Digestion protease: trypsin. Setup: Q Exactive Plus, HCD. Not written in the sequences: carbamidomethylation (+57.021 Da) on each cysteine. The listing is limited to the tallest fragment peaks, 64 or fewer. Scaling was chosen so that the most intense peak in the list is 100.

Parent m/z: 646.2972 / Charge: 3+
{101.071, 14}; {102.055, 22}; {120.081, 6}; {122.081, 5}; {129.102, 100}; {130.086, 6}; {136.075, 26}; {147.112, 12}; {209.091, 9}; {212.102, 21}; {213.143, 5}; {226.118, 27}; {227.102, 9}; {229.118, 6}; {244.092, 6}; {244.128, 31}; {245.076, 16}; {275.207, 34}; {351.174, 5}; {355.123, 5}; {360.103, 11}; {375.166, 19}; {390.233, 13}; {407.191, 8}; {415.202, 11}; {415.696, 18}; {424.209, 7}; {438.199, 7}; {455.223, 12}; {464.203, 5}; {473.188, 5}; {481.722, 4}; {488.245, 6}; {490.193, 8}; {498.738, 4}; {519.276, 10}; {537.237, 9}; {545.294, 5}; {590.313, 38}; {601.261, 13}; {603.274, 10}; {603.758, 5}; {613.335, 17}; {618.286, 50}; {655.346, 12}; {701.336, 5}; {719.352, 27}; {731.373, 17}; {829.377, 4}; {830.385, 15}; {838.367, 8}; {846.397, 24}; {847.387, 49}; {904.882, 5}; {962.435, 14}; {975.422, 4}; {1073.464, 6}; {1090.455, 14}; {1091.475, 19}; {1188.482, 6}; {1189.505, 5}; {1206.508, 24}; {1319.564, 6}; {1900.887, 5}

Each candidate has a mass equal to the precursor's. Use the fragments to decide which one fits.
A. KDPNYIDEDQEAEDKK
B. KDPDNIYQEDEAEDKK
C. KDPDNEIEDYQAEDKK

Option A: KDPNYIDEDQEAEDKK.

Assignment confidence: 99%
What each peak is:
129.10,y(1)-H2O
618.29,b(5)
847.39,y(14) 2+
590.31,y(5)
275.21,y(2)
244.13,b(2)
226.12,b(2)-H2O
719.35,y(6)
136.08,imm Y
1206.51,y(10)
846.40,b(7)
102.06,imm E
212.10,PN internal
1091.48,y(9)
375.17,PNY internal
415.70,y(7)-NH3 2+
731.37,b(6)
245.08,DE internal
830.39,y(7)-NH3
962.44,y(8)
101.07,imm Q
1090.46,b(9)
601.26,b(5)-NH3
390.23,y(3)
455.22,b(4)
147.11,y(1)
360.10,DED internal
415.20,y(7)-H2O 2+
519.28,y(4)
603.27,PNYID internal
537.24,y(9)-H2O 2+
227.10,b(2)-NH3
490.19,DPNY internal
838.37,y(14)-H2O 2+
424.21,y(7) 2+
438.20,b(4)-NH3
130.09,y(1)-NH3
488.25,PNYI internal
229.12,ID internal
1073.46,y(9)-H2O
244.09,DQ internal
904.88,y(15) 2+
603.76,y(10) 2+
473.19,IDED internal
351.17,y(6)-H2O 2+
481.72,y(8) 2+
829.38,b(7)-NH3